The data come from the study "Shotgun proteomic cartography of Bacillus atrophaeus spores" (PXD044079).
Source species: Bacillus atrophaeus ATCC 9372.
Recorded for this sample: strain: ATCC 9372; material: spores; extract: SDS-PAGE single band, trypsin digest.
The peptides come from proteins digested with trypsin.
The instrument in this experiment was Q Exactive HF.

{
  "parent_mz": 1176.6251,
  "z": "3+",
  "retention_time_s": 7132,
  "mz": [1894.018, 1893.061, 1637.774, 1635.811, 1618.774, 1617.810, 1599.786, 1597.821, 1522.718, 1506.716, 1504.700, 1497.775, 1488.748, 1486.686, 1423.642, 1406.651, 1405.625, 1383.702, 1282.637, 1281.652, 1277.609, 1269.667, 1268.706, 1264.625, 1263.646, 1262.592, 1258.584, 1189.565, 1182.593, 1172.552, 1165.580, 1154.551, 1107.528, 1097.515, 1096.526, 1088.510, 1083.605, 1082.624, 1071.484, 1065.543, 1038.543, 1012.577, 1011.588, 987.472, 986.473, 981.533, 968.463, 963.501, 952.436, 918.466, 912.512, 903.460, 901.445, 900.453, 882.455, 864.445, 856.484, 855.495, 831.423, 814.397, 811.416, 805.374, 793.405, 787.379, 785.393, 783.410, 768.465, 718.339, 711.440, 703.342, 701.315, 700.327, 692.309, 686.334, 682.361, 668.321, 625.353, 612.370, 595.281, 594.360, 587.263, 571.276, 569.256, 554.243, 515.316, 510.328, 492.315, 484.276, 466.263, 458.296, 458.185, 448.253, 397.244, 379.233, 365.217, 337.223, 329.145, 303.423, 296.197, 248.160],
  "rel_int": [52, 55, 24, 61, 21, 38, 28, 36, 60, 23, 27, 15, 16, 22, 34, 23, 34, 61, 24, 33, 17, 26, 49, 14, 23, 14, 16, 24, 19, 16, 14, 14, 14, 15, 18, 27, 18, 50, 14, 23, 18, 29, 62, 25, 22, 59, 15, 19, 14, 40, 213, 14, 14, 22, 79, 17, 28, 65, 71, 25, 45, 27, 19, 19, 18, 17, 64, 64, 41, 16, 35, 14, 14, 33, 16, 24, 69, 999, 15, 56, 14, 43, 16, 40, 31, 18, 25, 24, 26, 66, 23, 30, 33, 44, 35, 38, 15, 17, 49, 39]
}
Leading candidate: QAEEIFISSTTSEVIPVVTLDGEAVGSGVPGPLTK 0.90
Modified residues: none
Molecular formula: C156H255N37O55
Monoisotopic mass: 3526.8294 Da
Precursor error: +6.8 ppm
Cleavages seen: 22 of 34
Organism: Bacillus atrophaeus
Order not shown by the fragments: Q1-E3, S9-E13, P16-V18, T19-L20, G22-E23, P32-L33, T34-K35
Identified fragments:
ion	m/z
y6	612.370
y10	912.512
b7	831.423
int PVVTLD	625.353
y4	458.296
y9	855.495
y8	768.465
b6	718.339
y11	1011.588
b15	1635.811
y15	1383.702
b14	1522.718
y6-H2O	594.360
y20	1893.061
y12	1082.624
y14	1268.706
int PVV	296.197
b5	571.276
y7	711.440
b5-NH3	554.243
b8	918.466
y2	248.160
b15-H2O	1617.810
y17	1597.821
int PGPL	365.217
b6-NH3	701.315
b13-H2O	1405.625
b13	1423.642
int PVVT	397.244
y5	515.316
y10-NH3²⁺	448.253
b10-H2O	1088.510
b14-H2O	1504.700
int PGPLT	466.263
b9-H2O	987.472
b7-NH3	814.397
b11-H2O	1189.565
b4	458.185
b13-NH3	1406.651
b8-H2O	900.453
b15-NH3	1618.774
int PVVTL	510.328
b12-NH3	1277.609
b3	329.145
b6-H2O	700.327
b8-NH3	901.445